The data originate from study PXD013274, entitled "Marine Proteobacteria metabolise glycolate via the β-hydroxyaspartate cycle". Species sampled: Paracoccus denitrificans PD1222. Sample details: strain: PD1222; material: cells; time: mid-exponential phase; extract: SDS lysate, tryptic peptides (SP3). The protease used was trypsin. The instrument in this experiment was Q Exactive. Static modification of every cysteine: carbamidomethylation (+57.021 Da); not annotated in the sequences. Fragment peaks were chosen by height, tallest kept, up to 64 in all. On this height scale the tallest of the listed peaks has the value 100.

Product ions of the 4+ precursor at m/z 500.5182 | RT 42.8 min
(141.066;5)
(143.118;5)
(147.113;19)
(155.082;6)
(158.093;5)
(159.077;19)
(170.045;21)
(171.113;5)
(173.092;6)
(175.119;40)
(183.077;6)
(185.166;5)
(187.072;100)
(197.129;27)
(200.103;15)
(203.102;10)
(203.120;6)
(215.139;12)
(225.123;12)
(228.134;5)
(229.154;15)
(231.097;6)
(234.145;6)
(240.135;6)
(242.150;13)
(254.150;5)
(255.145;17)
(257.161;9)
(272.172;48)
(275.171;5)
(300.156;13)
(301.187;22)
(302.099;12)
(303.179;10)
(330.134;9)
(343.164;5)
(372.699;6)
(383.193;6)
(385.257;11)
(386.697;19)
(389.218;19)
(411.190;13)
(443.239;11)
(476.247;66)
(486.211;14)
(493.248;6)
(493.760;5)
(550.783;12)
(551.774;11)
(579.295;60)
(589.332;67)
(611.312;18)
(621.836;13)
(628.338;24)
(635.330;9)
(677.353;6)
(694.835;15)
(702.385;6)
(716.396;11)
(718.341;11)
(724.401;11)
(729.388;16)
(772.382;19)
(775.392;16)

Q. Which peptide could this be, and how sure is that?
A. AGGVHAAAHITGGGITENLPR (confident)

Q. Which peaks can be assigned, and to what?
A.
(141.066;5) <n/a>
(143.118;5) <n/a>
(147.113;19) <n/a>
(155.082;6) <n/a>
(158.093;5) <a3>
(159.077;19) <n/a>
(170.045;21) <n/a>
(171.113;5) <n/a>
(173.092;6) <n/a>
(175.119;40) <y1>
(183.077;6) <n/a>
(185.166;5) <n/a>
(187.072;100) <n/a>
(197.129;27) <n/a>
(200.103;15) <n/a>
(203.102;10) <n/a>
(203.120;6) <n/a>
(215.139;12) <n/a>
(225.123;12) <n/a>
(228.134;5) <int(GGI)>
(229.154;15) <n/a>
(231.097;6) <n/a>
(234.145;6) <n/a>
(240.135;6) <n/a>
(242.150;13) <n/a>
(254.150;5) <n/a>
(255.145;17) <y2-NH3>
(257.161;9) <n/a>
(272.172;48) <y2>
(275.171;5) <n/a>
(300.156;13) <n/a>
(301.187;22) <n/a>
(302.099;12) <n/a>
(303.179;10) <n/a>
(330.134;9) <n/a>
(343.164;5) <n/a>
(372.699;6) <n/a>
(383.193;6) <n/a>
(385.257;11) <y3>
(386.697;19) <b9++>
(389.218;19) <n/a>
(411.190;13) <n/a>
(443.239;11) <b10++>
(476.247;66) <n/a>
(486.211;14) <n/a>
(493.248;6) <b6>
(493.760;5) <b11++>
(550.783;12) <b13++>
(551.774;11) <n/a>
(579.295;60) <b14++>
(589.332;67) <n/a>
(611.312;18) <y5-NH3>
(621.836;13) <n/a>
(628.338;24) <y5>
(635.330;9) <b8>
(677.353;6) <b16-H2O++>
(694.835;15) <n/a>
(702.385;6) <n/a>
(716.396;11) <n/a>
(718.341;11) <n/a>
(724.401;11) <n/a>
(729.388;16) <y6>
(772.382;19) <b9>
(775.392;16) <n/a>

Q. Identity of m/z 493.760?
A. m/z 493.760 is identified as b11++, representing the first 11 residues (AGGVHAAAHIT), charge 2+.

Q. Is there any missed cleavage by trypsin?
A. No missed cleavages.

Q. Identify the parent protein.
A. Phosphoribosylformylglycinamidine cyclo-ligase (purM, A1B8Z8), residues 241 to 261.

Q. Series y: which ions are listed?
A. y1, y2, y3, y5 and y6.